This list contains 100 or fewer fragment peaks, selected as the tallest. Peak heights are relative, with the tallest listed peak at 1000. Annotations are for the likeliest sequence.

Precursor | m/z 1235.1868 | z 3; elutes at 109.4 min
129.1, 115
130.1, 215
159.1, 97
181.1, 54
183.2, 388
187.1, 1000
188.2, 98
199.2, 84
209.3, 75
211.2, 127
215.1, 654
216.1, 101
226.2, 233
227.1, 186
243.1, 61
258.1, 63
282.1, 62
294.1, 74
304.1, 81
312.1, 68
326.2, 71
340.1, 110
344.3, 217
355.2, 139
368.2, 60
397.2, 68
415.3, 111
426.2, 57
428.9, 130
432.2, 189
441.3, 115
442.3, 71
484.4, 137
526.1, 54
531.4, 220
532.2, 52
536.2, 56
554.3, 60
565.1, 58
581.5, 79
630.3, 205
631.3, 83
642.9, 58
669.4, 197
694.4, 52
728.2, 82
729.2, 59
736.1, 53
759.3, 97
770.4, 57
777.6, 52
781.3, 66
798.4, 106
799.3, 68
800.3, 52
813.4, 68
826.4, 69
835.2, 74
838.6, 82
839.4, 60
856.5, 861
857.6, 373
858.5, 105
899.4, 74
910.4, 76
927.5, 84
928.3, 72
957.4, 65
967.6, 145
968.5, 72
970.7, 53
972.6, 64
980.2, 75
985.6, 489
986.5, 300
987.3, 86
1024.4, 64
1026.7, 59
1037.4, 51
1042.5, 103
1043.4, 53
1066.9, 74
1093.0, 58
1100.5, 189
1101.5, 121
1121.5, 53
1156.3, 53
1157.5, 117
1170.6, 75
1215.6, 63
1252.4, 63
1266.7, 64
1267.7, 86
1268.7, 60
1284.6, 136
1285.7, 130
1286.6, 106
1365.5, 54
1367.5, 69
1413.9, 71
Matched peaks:
* 432.2 = y3 +REK
* 531.4 = y4 +V
* 630.3 = y5 +V
* 759.3 = y6 +E
* 856.5 = y7 +P
* 428.9 = y7 2+
* 985.6 = y8 +E
* 1100.5 = y9 +D
* 1215.6 = y10 +D
* 215.1 = b2 +TL
* 344.3 = b3 +E
* 441.3 = b4 +P
* 554.3 = b5 +I
* 798.4 = b14 2+
* 129.1 = y1-H2O
* 130.1 = y1-NH3
* 415.3 = y3-NH3
* 838.6 = y7-H2O
* 967.6 = y8-H2O
* 1284.6 = y11-H3PO4
* 642.9 = y11-H3PO4 2+
* 187.1 = a2
* 159.1 = immonium W
* 532.2 = y4 iso1
* 631.3 = y5 iso1
* 857.6 = y7 iso1
* 986.5 = y8 iso1
* 1101.5 = y9 iso1
* 1285.7 = y11-H3PO4 iso1
Call: TLEPIPKEENAEEDDES[Phospho]EWS[Phospho]DDEPEVVREK (99%)
Modifications: phosphorylation on S17 and phosphorylation on S20
Elemental formula: C149H229N37O69P2
Calculated monoisotopic mass: 3702.5023 Da
Precursor mass error: +9.8 ppm
Matched intensity: 53%
Bonds covered: 13 of 29
Measured neutral mass: 3702.539 Da
Residues whose order the peaks leave open: T1-L2, P6-D14, D15-S20, R28-K30

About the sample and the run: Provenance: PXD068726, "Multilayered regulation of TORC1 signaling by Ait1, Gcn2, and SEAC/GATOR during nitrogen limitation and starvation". Origin (species): Saccharomyces cerevisiae. The enzyme used for digestion was trypsin. MS used: Orbitrap Fusion Lumos. Expect fragment mass errors of up to 0.5 m/z.